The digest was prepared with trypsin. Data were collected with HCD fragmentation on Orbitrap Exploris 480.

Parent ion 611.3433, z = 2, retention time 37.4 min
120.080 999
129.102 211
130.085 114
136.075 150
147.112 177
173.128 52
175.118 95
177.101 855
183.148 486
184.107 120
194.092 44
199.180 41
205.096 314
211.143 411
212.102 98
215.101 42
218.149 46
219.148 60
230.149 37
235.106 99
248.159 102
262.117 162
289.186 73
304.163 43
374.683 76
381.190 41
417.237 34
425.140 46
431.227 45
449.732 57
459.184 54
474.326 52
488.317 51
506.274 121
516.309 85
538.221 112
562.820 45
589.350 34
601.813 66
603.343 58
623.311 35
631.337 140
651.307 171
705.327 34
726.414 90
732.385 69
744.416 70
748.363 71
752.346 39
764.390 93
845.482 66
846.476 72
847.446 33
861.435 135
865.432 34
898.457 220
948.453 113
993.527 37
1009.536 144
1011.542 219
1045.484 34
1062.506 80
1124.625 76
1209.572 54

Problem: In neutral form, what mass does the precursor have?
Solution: It comes to 1220.672 Da, via (m/z − 1.00728) × 2.

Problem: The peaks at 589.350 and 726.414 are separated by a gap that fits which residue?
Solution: The residue matching the gap of 137.064 is histidine (H), residue mass 137.059.

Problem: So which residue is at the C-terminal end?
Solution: That is lysine (K).

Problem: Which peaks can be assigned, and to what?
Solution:
- y1-H2O, 129.10
- y1-NH3, 130.09
- y1, 147.11
- a2, 183.15
- b2, 211.14
- y2-H2O, 230.15
- y2, 248.16
- b7 2+, 374.68
- int. GDHD, 425.14
- b8 2+, 431.23
- y8 2+, 449.73
- y4, 474.33
- y9 2+, 506.27
- y10 2+, 562.82
- y5, 589.35
- y6, 726.41
- b7, 748.36
- b8, 861.44
- y8, 898.46
- y9-H2O, 993.53
- y9, 1011.54
- y10, 1124.63

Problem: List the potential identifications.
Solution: PLIGDHDLLTK 0.99